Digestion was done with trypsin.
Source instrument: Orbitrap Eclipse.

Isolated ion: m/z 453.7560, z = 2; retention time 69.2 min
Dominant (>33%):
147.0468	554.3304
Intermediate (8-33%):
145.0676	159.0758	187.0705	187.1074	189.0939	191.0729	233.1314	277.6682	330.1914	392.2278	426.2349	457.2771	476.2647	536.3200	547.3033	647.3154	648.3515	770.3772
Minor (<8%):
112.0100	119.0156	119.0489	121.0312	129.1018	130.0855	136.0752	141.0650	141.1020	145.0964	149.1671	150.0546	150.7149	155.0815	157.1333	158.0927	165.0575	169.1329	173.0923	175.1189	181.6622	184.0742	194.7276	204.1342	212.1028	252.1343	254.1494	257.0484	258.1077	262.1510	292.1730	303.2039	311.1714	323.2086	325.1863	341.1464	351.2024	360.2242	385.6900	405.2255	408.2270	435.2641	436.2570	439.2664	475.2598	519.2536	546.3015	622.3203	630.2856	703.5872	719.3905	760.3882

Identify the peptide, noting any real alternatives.
(-17.03)-QGALPPGVGK, 99%

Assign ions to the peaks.
y1-H2O+	129.10
y1-NH3+	130.09
a2+	141.07
y2-NH3+	187.11
y2+	204.13
a3+	212.10
PPG internal	252.13
PGV internal	254.15
y6++	277.67
y3+	303.20
PGVG internal	311.17
PPGV internal	351.20
y4+	360.22
PPGVG internal	408.23
y5+	457.28
y6+	554.33